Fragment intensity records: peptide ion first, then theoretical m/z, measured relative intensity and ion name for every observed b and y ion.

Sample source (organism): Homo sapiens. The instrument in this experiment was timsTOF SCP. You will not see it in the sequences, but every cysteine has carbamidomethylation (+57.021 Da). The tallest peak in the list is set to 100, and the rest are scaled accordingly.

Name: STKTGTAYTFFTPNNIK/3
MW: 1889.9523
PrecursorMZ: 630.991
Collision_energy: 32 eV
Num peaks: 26
288.653 9 b6^2
293.171 11 y5^2
317.182 10 b3
324.172 9 b7^2
343.695 8 y6^2
374.240 19 y3
418.230 15 b4
456.227 12 b9^2
488.283 4 y4
490.764 7 y8^2
529.761 6 b10^2
541.287 8 y9^2
576.299 6 b6
585.336 100 y5
603.295 11 b11^2
622.819 11 y10^2
647.336 28 b7
653.819 13 b12^2
686.383 70 y6
810.399 15 b8
833.452 40 y7
911.447 5 b9
980.520 18 y8
1058.515 6 b10
1081.568 4 y9
1205.584 5 b11

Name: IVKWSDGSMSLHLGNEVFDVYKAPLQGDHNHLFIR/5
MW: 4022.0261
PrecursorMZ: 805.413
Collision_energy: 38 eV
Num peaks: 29
288.203 48 y2
343.211 61 y5^2
365.200 31 b6^2
400.232 33 y6^2
435.271 48 y3
468.762 48 y7^2
526.275 78 y8^2
527.334 42 b4
546.263 63 b10^2
548.355 46 y4
554.786 67 y9^2
614.366 8 b5
618.815 51 y10^2
671.335 40 b12^2
675.357 28 y11^2
685.414 19 y5
723.884 36 y12^2
729.393 21 b6
759.402 100 y13^2
799.457 37 y6
823.450 39 y14^2
877.930 37 b16^2
904.981 26 y15^2
936.516 30 y7
1012.029 36 y17^2
1091.519 25 b10
1108.565 23 y9
1189.578 26 b21^2
1236.623 19 y10

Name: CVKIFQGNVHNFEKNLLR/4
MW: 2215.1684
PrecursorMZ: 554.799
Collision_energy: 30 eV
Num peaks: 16
260.106 86 b2
288.203 56 y2
322.216 88 y5^2
324.681 100 b5^2
388.201 51 b3
401.287 59 y3
501.285 62 b4
515.330 34 y4
517.293 61 y8^2
585.823 94 y9^2
643.425 58 y5
648.354 19 b5
692.378 61 y11^2
772.468 25 y6
1033.579 53 y8
1170.638 10 y9

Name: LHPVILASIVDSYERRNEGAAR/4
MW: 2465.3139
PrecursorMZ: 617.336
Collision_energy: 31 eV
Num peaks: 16
251.150 100 b2
374.215 24 y4
387.204 14 y7^2
465.255 25 y8^2
560.355 16 b5
617.300 25 y6
654.824 37 y11^2
761.871 23 y13^2
773.401 11 y7
818.414 34 y14^2
831.509 15 b8
847.467 13 b15^2
861.930 32 y15^2
897.448 13 y16^2
953.990 17 y17^2
1010.532 15 y18^2

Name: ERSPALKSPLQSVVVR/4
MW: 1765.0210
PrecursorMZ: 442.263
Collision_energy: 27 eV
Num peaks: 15
274.187 24 y2
373.183 22 b3
373.256 51 y3
435.246 61 b8^2
472.324 37 y4
483.772 44 b9^2
540.314 82 b10^2
541.273 77 b5
556.843 59 y10^2
559.356 50 y5
613.385 100 y11^2
654.357 66 b6
687.415 30 y6
782.452 16 b7
869.484 35 b8

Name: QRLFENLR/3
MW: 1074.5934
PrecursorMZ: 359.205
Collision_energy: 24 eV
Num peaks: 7
285.167 63 b2
288.203 48 y2
398.251 93 b3
402.246 100 y3
531.289 42 y4
545.319 12 b4
678.357 70 y5

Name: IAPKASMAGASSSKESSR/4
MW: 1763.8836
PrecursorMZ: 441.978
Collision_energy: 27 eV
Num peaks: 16
262.151 47 y2
349.183 21 y3
434.212 93 y8^2
469.731 65 y9^2
478.226 30 y4
498.241 100 y10^2
533.760 34 y11^2
568.345 44 b6
599.280 48 y12^2
606.321 27 y5
644.340 45 b14^2
678.315 39 y14^2
693.353 51 y6
780.385 27 y7
867.417 34 y8
995.475 18 y10

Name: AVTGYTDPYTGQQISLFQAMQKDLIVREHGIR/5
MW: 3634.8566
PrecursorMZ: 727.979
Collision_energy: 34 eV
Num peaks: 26
272.160 66 b3
329.182 82 b4
345.224 54 y3
384.217 59 y6^2
482.283 76 y4
490.293 94 y8^2
492.245 63 b5
546.835 75 y9^2
593.293 34 b6
604.349 85 y10^2
611.326 46 y5
668.396 80 y11^2
708.320 51 b7
732.426 67 y12^2
797.946 81 y13^2
805.373 54 b8
833.464 53 y14^2
866.495 35 y7
897.494 75 y15^2
968.436 45 b9
971.028 100 y16^2
1027.570 69 y17^2
1071.086 58 y18^2
1126.505 56 b11
1127.628 30 y19^2
1382.622 56 b13

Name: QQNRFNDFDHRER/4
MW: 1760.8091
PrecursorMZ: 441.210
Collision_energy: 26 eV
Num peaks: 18
230.635 25 y3^2
299.164 100 y4^2
304.162 28 y2
356.678 34 y5^2
371.167 22 b3
430.212 67 y6^2
452.207 23 b7^2
460.263 13 y3
487.726 31 y7^2
525.741 13 b8^2
544.747 22 y8^2
597.322 3 y4
618.281 26 y9^2
674.337 8 b5
696.332 22 y10^2
753.353 14 y11^2
794.356 11 b12^2
817.383 13 y12^2

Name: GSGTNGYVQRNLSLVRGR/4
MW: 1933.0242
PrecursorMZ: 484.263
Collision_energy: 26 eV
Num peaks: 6
232.140 11 y2
457.780 91 y8^2
600.394 34 y5
624.310 52 b12^2
649.394 100 y11^2
816.458 98 y14^2

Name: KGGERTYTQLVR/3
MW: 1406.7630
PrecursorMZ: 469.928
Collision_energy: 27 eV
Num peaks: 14
274.187 26 y2
315.172 41 b6^2
387.271 24 y3
396.704 28 b7^2
511.257 36 b9^2
515.330 13 y4
518.799 28 y8^2
528.289 29 b5
567.799 43 b10^2
611.831 100 y10^2
616.378 16 y5
640.341 71 y11^2
779.441 27 y6
880.489 14 y7

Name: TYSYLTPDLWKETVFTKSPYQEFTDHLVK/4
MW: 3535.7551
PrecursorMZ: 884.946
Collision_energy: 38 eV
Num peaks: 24
246.181 23 y2
265.118 100 b2
352.150 49 b3
359.265 68 y3
430.237 34 y7^2
496.324 86 y4
515.214 72 b4
558.788 54 y9^2
611.351 49 y5
628.298 50 b5
640.320 49 y10^2
688.846 60 y11^2
712.399 37 y6
729.345 52 b6
732.362 63 y12^2
749.367 32 b12^2
796.409 60 y13^2
846.933 43 y14^2
859.467 31 y7
920.467 65 y15^2
988.510 9 y8
1020.525 61 y17^2
1116.568 73 y9
1279.632 39 y10